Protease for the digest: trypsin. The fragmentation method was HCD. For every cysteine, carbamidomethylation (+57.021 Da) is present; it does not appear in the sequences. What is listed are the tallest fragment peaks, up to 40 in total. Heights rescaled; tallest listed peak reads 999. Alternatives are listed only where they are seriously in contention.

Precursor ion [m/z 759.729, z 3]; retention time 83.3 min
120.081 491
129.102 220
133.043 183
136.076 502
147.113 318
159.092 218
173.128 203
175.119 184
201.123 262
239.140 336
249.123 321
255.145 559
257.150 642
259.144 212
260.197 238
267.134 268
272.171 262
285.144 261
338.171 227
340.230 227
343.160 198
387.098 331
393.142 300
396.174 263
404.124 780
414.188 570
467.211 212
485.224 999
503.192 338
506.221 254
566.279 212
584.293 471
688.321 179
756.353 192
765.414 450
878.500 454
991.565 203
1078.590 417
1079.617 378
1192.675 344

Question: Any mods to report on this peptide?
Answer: Yes. On the peptide: acetylation on the N-terminus.

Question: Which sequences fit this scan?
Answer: (ac)-ELEAVCQDVLSLLDNYLIK (prob. 0.99)

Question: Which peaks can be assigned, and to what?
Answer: 129.102 -> y1-H2O, 133.043 -> immonium C(cam), 136.076 -> immonium Y, 147.113 -> y1, 173.128 -> internal LS-CO, 201.123 -> internal LS, 257.150 -> a2, 260.197 -> y2, 267.134 -> b2-H2O, 285.144 -> b2, 343.160 -> internal QDV, 393.142 -> internal DNY, 396.174 -> b3-H2O, 404.124 -> internal CQD, 414.188 -> b3, 467.211 -> b4-H2O, 485.224 -> b4, 503.192 -> internal VCQD, 506.221 -> internal LDNY, 566.279 -> b5-H2O, 584.293 -> b5, 765.414 -> y6, 878.500 -> y7

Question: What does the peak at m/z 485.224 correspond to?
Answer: What appears at m/z 485.224 is b4, namely the first 4 residues (ELEA), charge 1+.

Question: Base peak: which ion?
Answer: Peak m/z 485.224 -> b4: the first 4 residues (ELEA), charge 1+.

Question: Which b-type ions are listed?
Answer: b2, b3, b4 and b5.